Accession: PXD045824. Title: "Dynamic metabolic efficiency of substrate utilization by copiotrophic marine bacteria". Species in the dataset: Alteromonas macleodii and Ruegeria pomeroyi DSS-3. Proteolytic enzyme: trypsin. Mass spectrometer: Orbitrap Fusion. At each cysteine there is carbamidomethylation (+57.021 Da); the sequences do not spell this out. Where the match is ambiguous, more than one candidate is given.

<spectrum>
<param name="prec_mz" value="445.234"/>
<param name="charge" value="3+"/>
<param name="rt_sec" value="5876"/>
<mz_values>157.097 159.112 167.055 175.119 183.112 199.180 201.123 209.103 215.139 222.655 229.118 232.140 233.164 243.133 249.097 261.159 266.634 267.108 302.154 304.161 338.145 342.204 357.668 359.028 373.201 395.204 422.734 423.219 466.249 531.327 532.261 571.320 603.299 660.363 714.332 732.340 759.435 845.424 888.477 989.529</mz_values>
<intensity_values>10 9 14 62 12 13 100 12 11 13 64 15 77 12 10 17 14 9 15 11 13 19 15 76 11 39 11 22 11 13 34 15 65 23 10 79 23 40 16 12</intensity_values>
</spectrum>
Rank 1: FLDLLEAHYGR
Conf.: 0.65
Alternative assignments: FLDILEAHYGR, 0.35
Precursor neutral mass: 1332.680 Da
Annotated peaks (best match): 175.119 = y1, 201.123 = LD-CO internal, 209.103 = AH internal, 215.139 = LE-CO internal, 229.118 = LD internal, 232.140 = y2, 233.164 = a2, 243.133 = LE internal, 261.159 = b2, 266.634 = y4²⁺, 302.154 = y5²⁺, 338.145 = EAH internal, 342.204 = LDL internal, 357.668 = y6-H2O²⁺, 395.204 = y3, 423.219 = y7²⁺, 532.261 = y4, 603.299 = y5, 714.332 = y6-H2O, 732.340 = y6, 845.424 = y7